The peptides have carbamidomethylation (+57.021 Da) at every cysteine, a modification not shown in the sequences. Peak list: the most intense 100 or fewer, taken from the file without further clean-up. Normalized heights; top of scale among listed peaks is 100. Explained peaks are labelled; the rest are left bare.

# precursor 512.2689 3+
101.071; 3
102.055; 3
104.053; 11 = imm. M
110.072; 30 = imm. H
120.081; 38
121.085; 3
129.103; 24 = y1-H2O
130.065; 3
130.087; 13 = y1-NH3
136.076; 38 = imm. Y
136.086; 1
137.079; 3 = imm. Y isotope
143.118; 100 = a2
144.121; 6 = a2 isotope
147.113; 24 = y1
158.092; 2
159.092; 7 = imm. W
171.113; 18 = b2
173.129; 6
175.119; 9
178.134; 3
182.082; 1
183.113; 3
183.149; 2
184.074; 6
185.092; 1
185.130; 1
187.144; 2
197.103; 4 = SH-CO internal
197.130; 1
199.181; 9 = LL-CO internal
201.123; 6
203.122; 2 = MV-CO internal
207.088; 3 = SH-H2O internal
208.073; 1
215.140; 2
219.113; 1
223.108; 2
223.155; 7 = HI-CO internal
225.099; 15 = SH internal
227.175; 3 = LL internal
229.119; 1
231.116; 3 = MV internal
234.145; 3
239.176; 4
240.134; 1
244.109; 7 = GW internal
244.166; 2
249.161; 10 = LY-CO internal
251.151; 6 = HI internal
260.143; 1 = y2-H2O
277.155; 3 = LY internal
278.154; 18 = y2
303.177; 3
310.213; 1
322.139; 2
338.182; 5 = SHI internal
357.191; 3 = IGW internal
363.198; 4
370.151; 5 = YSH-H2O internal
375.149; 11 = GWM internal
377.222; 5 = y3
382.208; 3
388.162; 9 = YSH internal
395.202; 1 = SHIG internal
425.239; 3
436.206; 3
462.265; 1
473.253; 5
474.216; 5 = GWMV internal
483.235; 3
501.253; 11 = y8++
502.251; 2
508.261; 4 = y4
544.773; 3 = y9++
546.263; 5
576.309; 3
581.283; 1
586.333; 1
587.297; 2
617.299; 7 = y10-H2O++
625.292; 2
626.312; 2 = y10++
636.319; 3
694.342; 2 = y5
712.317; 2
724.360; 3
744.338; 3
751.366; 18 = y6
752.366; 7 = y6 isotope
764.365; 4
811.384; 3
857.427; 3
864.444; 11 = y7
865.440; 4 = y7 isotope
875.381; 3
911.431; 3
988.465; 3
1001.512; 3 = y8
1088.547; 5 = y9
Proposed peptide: GLLYSHIGWMVMK
Probability correct: 0.99
Mods: none
Molecular formula: C72H111N17O16S2
Matched intensity: 72%
Bonds covered: 11 of 12
Species: Neurospora crassa
Observed mass: 1533.785 Da

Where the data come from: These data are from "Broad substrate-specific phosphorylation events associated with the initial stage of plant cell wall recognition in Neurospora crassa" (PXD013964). The sample analysed here came from Neurospora crassa. Recorded for this sample: strain: FGSC 2489; genotype: wild type; medium: Vogel's salts, pre-grown on 2% sucrose; treatment: D-galacturonic acid + L-rhamnose; dose: 1 mM each; time: 2 minute. The peptides result from digestion with trypsin. What were the spectra measured on? Q Exactive.